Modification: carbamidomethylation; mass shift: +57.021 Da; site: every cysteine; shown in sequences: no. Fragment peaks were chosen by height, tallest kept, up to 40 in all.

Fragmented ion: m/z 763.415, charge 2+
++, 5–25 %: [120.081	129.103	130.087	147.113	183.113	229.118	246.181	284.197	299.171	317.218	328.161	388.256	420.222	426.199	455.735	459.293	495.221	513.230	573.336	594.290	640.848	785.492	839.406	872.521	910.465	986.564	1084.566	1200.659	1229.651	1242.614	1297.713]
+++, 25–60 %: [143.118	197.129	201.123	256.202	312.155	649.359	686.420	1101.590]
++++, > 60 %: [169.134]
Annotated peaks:
mz,ion
129.103,y1-H2O+
130.087,y1-NH3+
147.113,y1+
169.134,internal-VP-CO
197.129,internal-VP
201.123,a2+
229.118,b2+
246.181,y2+
299.171,internal-LNA
312.155,internal-PVD
317.218,y3+
328.161,internal-NAAA
388.256,y4+
426.199,internal-PVDN
459.293,y5+
513.230,internal-PVDNS
573.336,y6+
640.848,y13-NH3++
649.359,y13++
686.420,y7+
785.492,y8+
872.521,y9+
986.564,y10+
1084.566,y11-NH3+
1101.590,y11+
1200.659,y12+
1297.713,y13+
Peptide candidates:
1. EVPVDNSVLNAAAVK [secure]
Molecular formula: C66H112N18O23
Theoretical neutral mass: 1524.8148 Da
Intensity explained: 77%
Backbone bonds with an ion: 13 of 14
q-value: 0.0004
Order taken from the database: E1-V2

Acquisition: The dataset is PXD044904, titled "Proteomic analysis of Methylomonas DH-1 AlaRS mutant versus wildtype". This sample is of Methylomonas sp. origin. Experimental condition: strain: DH-1; material: cells; medium: nitrate mineral salts medium with 20% methane. Digest: trypsin. Setup: Q Exactive Plus, HCD.